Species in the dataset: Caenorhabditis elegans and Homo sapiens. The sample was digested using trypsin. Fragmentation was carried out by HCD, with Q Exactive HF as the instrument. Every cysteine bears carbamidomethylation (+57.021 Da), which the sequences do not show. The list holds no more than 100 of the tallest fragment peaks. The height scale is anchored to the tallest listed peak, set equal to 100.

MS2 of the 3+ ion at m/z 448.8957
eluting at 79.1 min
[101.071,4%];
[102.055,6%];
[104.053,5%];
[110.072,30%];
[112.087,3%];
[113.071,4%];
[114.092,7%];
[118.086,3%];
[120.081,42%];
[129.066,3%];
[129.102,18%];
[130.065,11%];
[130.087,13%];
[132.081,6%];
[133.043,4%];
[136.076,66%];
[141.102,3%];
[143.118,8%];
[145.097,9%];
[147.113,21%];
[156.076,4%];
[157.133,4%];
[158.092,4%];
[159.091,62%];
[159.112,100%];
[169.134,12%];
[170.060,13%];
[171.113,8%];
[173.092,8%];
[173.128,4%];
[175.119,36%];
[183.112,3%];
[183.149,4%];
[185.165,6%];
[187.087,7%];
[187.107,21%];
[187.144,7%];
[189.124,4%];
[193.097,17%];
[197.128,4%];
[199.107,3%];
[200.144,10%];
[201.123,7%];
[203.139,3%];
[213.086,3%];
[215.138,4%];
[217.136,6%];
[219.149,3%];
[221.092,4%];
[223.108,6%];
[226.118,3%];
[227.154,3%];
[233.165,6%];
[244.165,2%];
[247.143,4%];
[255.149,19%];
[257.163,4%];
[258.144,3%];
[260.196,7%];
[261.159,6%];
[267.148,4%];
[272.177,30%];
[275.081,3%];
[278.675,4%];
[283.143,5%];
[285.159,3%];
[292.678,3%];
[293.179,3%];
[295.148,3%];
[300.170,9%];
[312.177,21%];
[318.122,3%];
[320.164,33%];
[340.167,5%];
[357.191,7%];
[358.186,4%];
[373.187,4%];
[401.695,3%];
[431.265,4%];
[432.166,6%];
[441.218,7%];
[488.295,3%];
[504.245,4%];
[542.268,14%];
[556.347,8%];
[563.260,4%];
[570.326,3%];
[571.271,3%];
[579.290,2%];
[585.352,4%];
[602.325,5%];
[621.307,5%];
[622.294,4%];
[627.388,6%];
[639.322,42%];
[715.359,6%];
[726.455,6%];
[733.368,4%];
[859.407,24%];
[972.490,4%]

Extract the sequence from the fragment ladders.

The neutral mass of the precursor (m/z 448.8957, 3+) is 1343.665 Da.

Take water plus a proton (19.018) as the start and read the y series from the C-terminus:
y1 175.119: +156.101 = R
y2 312.177: +137.058 = H
y3 441.218: +129.041 = E
y4 542.268: +101.050 = T
y5 639.322: +97.054 = P
y7 859.407: +220.085 = possibly G + Y (order not shown)
y8 972.490: +113.083 = L/I
MH+ - last y ion: 372.18 = an unread stretch

Here is the b series, read from the N-terminus and starting from a proton (1.007):
b2 187.107: +186.100 = possibly S + V (order not shown)
b3 373.187: +186.080 = W

From these steps alone: [gap 186.100]WL[gap 220.085]PTEHR. L = Leu or Ile.

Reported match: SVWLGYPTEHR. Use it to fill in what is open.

Gap 186.100 -> SV (186.100)
Gap 220.085 -> GY (220.085)
Total: 1343.662 Da calculated, 1343.665 Da from the precursor.

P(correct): 0.99
Identified fragments: 102.055 is imm(E); 110.072 is imm(H); 112.087 is imm(R-NH3); 136.076 is imm(Y); 143.118 is int. LG-CO; 158.092 is y1-NH3+; 159.091 is imm(W); 159.112 is a2+; 171.113 is int. LG; 175.119 is y1+; 187.107 is b2+; 193.097 is int. GY-CO; 199.107 is int. PT; 221.092 is int. GY; 272.177 is int. WL-CO; 295.148 is y2-NH3+; 300.170 is int. WL; 312.177 is y2+; 320.164 is y5++; 357.191 is int. WLG; 373.187 is b3+; 401.695 is y6++; 441.218 is y3+; 542.268 is y4+; 571.271 is y9-NH3++; 621.307 is y5-H2O+; 622.294 is y5-NH3+; 639.322 is y5+; 859.407 is y7+; 972.490 is y8+